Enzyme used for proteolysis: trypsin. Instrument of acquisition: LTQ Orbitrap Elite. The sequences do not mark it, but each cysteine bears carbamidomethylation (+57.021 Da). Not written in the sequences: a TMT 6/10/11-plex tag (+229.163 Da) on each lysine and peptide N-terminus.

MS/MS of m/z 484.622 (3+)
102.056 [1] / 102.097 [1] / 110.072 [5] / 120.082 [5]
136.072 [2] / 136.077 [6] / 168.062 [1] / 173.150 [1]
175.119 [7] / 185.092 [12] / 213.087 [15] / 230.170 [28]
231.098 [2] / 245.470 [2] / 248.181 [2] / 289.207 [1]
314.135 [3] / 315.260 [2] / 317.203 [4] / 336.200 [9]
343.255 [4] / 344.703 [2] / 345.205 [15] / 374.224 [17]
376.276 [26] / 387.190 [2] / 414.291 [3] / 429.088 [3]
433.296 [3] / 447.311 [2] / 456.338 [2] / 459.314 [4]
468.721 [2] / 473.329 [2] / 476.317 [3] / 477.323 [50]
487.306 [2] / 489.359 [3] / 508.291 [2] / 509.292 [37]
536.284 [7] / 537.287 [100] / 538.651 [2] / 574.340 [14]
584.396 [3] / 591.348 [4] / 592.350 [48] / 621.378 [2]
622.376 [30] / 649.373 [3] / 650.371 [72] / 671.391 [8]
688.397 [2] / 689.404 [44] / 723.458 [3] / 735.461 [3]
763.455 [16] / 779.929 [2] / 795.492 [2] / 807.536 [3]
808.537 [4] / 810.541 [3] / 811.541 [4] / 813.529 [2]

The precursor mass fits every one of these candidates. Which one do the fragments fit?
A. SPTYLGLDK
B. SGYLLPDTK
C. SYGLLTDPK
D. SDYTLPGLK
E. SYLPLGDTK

Answer: B, SGYLLPDTK.

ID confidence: confident, 99%
Fragment assignments:
136.077 → immonium Y
185.092 → internal PD-CO
213.087 → internal PD
230.170 → whole tag
289.207 → a(1)
314.135 → internal PDT
317.203 → b(1)
336.200 → y(4)-H2O 2+
345.205 → y(4) 2+
374.224 → b(2)
376.276 → y(1)
459.314 → y(2)-H2O
477.323 → y(2)
509.292 → a(3)
537.287 → b(3)
574.340 → y(3)-H2O
592.350 → y(3)
622.376 → a(4)
650.371 → b(4)
671.391 → y(4)-H2O
689.404 → y(4)
735.461 → a(5)
763.455 → b(5)